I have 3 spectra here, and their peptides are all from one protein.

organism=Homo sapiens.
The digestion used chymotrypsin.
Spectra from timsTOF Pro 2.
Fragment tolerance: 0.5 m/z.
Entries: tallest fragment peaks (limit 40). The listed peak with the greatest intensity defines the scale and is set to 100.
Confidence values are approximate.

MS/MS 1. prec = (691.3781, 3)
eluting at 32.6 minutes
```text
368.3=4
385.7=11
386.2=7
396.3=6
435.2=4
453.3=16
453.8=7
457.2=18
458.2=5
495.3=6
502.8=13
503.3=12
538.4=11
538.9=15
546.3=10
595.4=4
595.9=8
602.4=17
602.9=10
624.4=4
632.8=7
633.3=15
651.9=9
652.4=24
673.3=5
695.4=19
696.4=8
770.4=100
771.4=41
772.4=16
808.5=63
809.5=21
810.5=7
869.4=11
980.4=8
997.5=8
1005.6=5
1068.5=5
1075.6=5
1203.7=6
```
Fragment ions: {"385.7": "y7^2", "435.2": "y8^2", "453.3": "b9^2", "457.2": "y4", "458.2": "y4 iso1", "502.8": "b10^2", "538.4": "b11^2", "602.4": "b12^2", "624.4": "b6", "632.8": "y12^2", "651.9": "b13^2", "673.3": "y6", "695.4": "b7", "696.4": "b7 iso1", "770.4": "y7", "771.4": "y7 iso1", "808.5": "b8 or b16^2", "869.4": "y8", "997.5": "y9", "1068.5": "y10", "1075.6": "b11", "1203.7": "b12"}
Best hit: LRAPSVALPVAQVPTDPGHF, 99%

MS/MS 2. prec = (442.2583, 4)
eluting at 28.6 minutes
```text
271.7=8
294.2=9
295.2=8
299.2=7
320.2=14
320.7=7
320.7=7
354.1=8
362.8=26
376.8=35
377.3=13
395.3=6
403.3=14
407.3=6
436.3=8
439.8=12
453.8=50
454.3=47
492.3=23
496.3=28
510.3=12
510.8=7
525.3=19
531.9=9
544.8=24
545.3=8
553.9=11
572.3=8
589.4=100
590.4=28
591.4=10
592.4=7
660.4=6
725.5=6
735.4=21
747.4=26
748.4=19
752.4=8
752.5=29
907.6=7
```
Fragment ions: {"271.7": "b5^2", "320.2": "b6^2", "376.8": "b7^2", "453.8": "b9^2", "492.3": "y4", "510.3": "b10^2", "525.3": "b5-NH3", "544.8": "b11-H2O^2", "553.9": "b11^2", "572.3": "y5-NH3", "589.4": "y5", "590.4": "y5 iso1", "660.4": "y6", "735.4": "b7-NH3 or b15-H2O^2", "747.4": "y7", "752.5": "b7"}
Best hit: RRASAPLPGLSAPGRLF, 99%

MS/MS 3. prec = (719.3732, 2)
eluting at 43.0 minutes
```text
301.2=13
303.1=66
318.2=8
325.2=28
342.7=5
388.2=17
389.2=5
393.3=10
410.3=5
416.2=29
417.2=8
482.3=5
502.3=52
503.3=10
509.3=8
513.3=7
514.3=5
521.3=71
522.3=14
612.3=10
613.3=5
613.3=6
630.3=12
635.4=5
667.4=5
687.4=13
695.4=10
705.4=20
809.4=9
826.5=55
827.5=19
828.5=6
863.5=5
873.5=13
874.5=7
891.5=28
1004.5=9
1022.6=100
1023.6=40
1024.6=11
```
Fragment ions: {"301.2": "y2-NH3", "303.1": "b2", "318.2": "y2", "388.2": "a3", "416.2": "b3", "417.2": "b3 iso1", "502.3": "y4", "503.3": "y4 iso1", "513.3": "b4", "612.3": "b5", "630.3": "y5", "809.4": "y7-NH3", "826.5": "y7", "827.5": "y7 iso1", "1004.5": "y9-H2O", "1022.6": "y9", "1023.6": "y9 iso1"}
Best hit: (ac)-MEIPVPVQPSWL, 99%

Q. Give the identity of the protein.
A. Heat shock protein beta-6 (HSPB6, O14558).

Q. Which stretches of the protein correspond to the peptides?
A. MEIPVPVQPSWL (1-12), RRASAPLPGLSAPGRLF (13-29), LRAPSVALPVAQVPTDPGHF (55-74).

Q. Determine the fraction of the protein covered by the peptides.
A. The covered part amounts to 49 of 160 residues (31%).